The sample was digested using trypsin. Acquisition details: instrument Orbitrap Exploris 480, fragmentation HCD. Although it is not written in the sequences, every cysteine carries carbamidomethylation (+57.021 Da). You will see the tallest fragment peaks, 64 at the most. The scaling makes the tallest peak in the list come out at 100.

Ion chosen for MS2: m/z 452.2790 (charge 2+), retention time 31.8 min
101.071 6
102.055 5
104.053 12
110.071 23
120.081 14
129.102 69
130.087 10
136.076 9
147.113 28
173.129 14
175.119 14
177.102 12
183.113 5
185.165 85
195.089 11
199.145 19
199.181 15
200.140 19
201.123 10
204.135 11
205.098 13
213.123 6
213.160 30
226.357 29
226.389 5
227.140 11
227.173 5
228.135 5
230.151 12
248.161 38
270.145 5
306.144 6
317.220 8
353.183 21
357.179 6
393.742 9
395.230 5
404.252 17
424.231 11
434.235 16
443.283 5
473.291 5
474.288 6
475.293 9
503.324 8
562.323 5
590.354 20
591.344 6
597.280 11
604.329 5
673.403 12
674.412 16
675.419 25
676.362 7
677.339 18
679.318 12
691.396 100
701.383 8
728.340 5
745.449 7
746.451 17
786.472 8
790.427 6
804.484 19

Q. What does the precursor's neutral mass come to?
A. Computed: 902.543 Da. Method: (m/z − 1.00728) × 2.

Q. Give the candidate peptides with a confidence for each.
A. VLTSVSLGK
Confidence: confident

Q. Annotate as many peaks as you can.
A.
y1-H2O: 129.102
y1-NH3: 130.087
y1: 147.113
a2: 185.165
y2: 204.135
b2: 213.160
y3: 317.220
y8-H2O 2+: 393.742
y4: 404.252
y5: 503.324
y6: 590.354
y7: 691.396
y8-H2O: 786.472
y8: 804.484

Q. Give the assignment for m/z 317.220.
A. The peak at m/z 317.220 belongs to y3, i.e. the last 3 residues (LGK), charge 1+.

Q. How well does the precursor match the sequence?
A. From the calculated m/z, 452.2791, an error of -0.3 ppm follows.